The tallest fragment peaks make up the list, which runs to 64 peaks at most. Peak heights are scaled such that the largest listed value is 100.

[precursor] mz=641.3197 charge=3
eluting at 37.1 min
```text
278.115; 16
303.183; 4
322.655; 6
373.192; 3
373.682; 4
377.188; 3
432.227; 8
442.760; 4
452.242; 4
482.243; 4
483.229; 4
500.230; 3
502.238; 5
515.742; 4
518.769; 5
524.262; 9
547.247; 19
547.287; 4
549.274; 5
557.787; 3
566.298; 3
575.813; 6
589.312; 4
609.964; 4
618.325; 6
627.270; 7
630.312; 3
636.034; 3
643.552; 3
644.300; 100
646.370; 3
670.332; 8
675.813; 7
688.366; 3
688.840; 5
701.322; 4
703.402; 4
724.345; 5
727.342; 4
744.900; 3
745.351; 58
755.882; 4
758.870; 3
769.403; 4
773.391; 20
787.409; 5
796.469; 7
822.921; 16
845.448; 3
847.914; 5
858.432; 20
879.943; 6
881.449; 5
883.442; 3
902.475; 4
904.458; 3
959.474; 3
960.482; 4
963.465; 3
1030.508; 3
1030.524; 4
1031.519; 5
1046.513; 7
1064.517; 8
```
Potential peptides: {"YNVGIK(cam)C(cam)ATITPDEQR": "90%"}
Modifications: carbamidomethylation on K6 and carbamidomethylation on C7
Calculated monoisotopic mass: 1920.9364 Da
Precursor mass error: +0.5 ppm
Explained intensity: 65%
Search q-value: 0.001
Measured neutral mass: 1920.937 Da
Fragment ions: b2 at 278.115, y2 at 303.183, y5^2+ at 322.655, b3 at 377.188, y3 at 432.227, b8^2+ at 482.243, y4 at 547.247, b5 at 547.287, b10^2+ at 589.312, y5-17 at 627.270, y5 at 644.300, b12^2+ at 688.366, y6-18 at 727.342, y6 at 745.351, y13^2+ at 773.391, y14^2+ at 822.921, y7 at 858.432, y15^2+ at 879.943, y8 at 959.474, y8 13C at 960.482, b8 at 963.465, y9 at 1030.524, b9-18 at 1046.513, b9 at 1064.517

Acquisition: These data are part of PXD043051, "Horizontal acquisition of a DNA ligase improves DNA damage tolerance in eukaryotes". Sample species: Adineta vaga. Experimental condition: material: whole animal soluble protein extract. Proteolysis: trypsin. The experiment used timsTOF Pro as its mass spectrometer.